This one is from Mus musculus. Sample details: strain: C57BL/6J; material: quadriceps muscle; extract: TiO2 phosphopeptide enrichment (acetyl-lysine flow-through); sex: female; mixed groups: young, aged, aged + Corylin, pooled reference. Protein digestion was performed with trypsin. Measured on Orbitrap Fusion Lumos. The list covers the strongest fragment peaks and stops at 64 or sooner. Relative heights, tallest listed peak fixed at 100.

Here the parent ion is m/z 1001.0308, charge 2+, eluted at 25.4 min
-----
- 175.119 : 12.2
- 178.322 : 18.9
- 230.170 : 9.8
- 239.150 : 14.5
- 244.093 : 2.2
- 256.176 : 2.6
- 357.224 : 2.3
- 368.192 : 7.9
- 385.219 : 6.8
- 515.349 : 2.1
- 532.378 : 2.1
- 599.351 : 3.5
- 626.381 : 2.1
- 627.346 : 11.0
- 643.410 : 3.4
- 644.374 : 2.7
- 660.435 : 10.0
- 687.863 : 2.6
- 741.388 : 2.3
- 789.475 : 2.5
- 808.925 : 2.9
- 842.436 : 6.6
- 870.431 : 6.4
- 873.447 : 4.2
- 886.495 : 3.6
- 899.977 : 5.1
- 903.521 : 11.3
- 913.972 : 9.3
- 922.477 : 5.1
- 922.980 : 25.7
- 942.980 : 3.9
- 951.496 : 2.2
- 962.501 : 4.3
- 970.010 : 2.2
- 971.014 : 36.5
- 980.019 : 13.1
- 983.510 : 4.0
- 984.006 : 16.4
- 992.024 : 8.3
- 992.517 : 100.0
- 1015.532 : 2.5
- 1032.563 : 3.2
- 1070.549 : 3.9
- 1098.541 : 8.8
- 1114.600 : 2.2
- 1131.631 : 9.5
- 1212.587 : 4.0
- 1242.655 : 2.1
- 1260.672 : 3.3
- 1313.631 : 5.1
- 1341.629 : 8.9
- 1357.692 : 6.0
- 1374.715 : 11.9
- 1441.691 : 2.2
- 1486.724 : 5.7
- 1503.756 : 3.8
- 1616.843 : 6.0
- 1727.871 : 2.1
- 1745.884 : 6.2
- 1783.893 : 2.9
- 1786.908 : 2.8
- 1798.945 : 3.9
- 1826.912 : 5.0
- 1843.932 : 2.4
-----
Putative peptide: VRELENEVENEQK[+229.1629]R
Confidence in the match: 0.99
Also possible: none
Error: -1.0 ppm
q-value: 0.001
From protein: Myosin-4 (Myh4, Q5SX39)
Location: 1823-1836
Stretches of unproven order: none
Labelled peaks: 175.119 [y1], 532.378 [y2], 660.435 [y3], 789.475 [y4], 903.521 [y5], 1032.563 [y6], 1131.631 [y7], 1260.672 [y8], 1374.715 [y9], 687.863 [y9 2+], 1503.756 [y10], 1616.843 [y11], 808.925 [y11 2+], 1745.884 [y12], 873.447 [y12 2+], 951.496 [y13 2+], 256.176 [b2], 385.219 [b3], 627.346 [b5], 741.388 [b6], 870.431 [b7], 1098.541 [b9], 1212.587 [b10], 1341.629 [b11], 913.972 [b13 2+], 515.349 [y2-NH3], 643.410 [y3-NH3], 886.495 [y5-NH3], 1015.532 [y6-NH3], 1114.600 [y7-NH3], 1242.655 [y8-H2O], 1357.692 [y9-NH3], 1486.724 [y10-NH3], 1727.871 [y12-H2O], 942.980 [y13-NH3 2+], 239.150 [b2-NH3], 368.192 [b3-NH3], 357.224 [a3], 599.351 [a5], 842.436 [a7], 1070.549 [a9], 1313.631 [a11], 992.024 [prec-H2O 2+], 992.517 [prec-NH3 2+], 244.093 [internal EN], 230.170 [cleaved tag]